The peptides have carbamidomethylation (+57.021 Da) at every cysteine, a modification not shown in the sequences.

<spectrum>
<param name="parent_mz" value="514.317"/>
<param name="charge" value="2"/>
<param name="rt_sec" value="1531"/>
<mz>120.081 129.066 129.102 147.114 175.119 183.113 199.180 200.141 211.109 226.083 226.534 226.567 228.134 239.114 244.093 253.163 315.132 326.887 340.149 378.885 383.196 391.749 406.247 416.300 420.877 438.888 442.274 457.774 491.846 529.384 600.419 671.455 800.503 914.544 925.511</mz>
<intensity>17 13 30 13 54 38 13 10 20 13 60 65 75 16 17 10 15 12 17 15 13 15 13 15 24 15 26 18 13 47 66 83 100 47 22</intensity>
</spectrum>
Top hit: LNEAAILKR (near certain)
Formula: C45H82N14O13; Calculated mass: 1026.6186 Da; Matched intensity: 59%; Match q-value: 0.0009; Observed mass: 1026.619 Da
Fragment ions: 175.119 y(1), 200.141 a(2), 211.109 b(2)-NH3, 226.083 int(NE-H2O), 228.134 b(2), 244.093 int(NE), 315.132 int(NEA), 340.149 b(3)-NH3, 391.749 y(7)-H2O^2, 416.300 y(3), 457.774 y(8)^2, 529.384 y(4), 600.419 y(5), 671.455 y(6), 800.503 y(7), 914.544 y(8)

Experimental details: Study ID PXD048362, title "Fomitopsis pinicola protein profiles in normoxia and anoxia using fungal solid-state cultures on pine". Organism of origin: Fomitopsis pinicola. The protein sample was treated with trypsin for digestion. The experiment used Orbitrap Exploris 480 as its mass spectrometer.